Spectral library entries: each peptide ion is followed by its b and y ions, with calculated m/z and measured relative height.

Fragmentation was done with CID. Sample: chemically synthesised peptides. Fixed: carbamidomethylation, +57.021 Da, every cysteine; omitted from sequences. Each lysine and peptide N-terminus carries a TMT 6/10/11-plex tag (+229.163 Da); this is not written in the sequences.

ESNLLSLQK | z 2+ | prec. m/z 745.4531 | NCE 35
359.213[30](b1)  376.276[48](y1)  446.245[12](b2)  504.334[34](y2)  560.288[43](b3)
617.418[32](y3)  673.372[76](b4)  704.450[100](y4)  786.456[68](b5)  817.534[70](y5)
873.488[39](b6)  930.619[24](y6)  986.572[22](b7)  1044.661[17](y7)  1114.631[46](b8)
1131.693[59](y8)

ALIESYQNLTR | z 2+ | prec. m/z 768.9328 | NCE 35
276.167[3](y2)  301.207[62](b1)  389.251[6](y3)  414.291[86](b2)  503.294[10](y4)
505.749[2](y8++)  527.375[65](b3)  562.291[1](y9++)  631.352[23](y5)  656.418[87](b4)
743.450[37](b5)  794.416[19](y6)  881.448[96](y7)  906.513[21](b6)  1010.490[100](y8)
1034.572[31](b7)  1123.574[78](y9)  1148.615[22](b8)  1236.658[67](y10)  1261.699[18](b9)
1362.747[19](b10)

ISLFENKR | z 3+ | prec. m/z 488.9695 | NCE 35
175.119[13](y1)  266.692[6](y2++)  323.714[100](y3++)  343.254[13](b1)  388.235[4](y4++)
430.286[17](b2)  461.769[7](y5++)  518.311[7](y6++)  543.370[58](b3)  561.827[42](y7++)
645.895[68](b7++)  646.420[63](y3)  690.439[32](b4)  775.462[2](y4)  819.481[38](b5)
922.531[2](y5)  933.524[4](b6)  1122.647[1](y7)

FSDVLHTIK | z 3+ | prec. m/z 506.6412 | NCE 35
245.184[2](y2++)  364.237[46](y4++)  376.276[43](y1)  377.239[11](b1)  420.779[5](y5++)
464.271[57](b2)  470.313[66](y6++)  489.360[66](y2)  515.282[34](b7++)  571.824[9](b8++)
579.298[66](b3)  590.407[100](y3)  678.366[25](b4)  727.466[8](y4)  791.450[97](b5)

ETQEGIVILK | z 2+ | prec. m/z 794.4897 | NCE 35
359.213[32](b1)  376.276[72](y1)  460.260[18](b2)  489.360[81](y2)  588.319[32](b3)
602.444[76](y3)  615.387[2](y9++)  701.512[85](y4)  717.362[83](b4)  774.383[52](b5)
814.596[13](y5)  871.618[89](y6)  887.467[100](b6)  986.536[100](b7)  1000.660[34](y7)
1099.620[77](b8)  1128.719[19](y8)  1212.704[54](b9)  1229.767[46](y9)